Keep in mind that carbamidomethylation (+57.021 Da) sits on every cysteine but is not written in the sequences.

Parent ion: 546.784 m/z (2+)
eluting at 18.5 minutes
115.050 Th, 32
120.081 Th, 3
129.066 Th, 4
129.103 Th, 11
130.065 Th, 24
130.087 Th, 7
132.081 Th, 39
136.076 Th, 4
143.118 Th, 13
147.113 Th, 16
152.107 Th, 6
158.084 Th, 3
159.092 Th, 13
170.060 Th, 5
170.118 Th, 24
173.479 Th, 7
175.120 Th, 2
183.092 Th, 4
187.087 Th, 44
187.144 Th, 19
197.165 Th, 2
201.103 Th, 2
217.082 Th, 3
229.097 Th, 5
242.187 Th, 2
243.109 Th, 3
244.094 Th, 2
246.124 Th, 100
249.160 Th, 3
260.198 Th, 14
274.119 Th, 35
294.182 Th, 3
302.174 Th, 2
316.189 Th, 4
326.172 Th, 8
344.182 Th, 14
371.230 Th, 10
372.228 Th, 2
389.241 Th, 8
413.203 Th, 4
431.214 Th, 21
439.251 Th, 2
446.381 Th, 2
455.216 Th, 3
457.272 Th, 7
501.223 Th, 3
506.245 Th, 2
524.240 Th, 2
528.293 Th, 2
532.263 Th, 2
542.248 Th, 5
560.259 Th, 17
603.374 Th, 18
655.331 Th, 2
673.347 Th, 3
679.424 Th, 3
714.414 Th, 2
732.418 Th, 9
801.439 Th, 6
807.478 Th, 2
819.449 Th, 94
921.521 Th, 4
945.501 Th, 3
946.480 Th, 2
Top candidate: SWSEK[+86.0368]ELK 0.90
Elemental formula: C49H77N11O17
Calculated monoisotopic mass: 1091.5499 Da
Intensity explained: 57%
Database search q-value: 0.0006
Protein: CUGBP Elav-like family member 2 (Celf2, Q9Z0H4)
Location: 50-57
Protein's organism: Mus musculus
Fragment matches: 246.124 -> a2, 819.449 -> y6, 274.119 -> b2, 431.214 -> int SEK[+86.0368], 603.374 -> y4, 560.259 -> int SEK[+86.0368]E, 147.113 -> y1, 344.182 -> int EK[+86.0368], 260.198 -> y2, 159.092 -> imm W, 129.103 -> y1-H2O, 371.230 -> y3-H2O, 732.418 -> y5, 326.172 -> int EK[+86.0368]-H2O, 389.241 -> y3, 130.087 -> y1-NH3, 801.439 -> y6-H2O, 413.203 -> int SEK[+86.0368]-H2O, 316.189 -> int EK[+86.0368]-CO, 217.082 -> int SE, 242.187 -> y2-H2O

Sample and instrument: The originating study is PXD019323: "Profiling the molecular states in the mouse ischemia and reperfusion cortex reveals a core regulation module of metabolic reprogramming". This one is from Mus musculus. Digestion was done with trypsin. Note that the data were acquired on Q Exactive Plus with HCD fragmentation.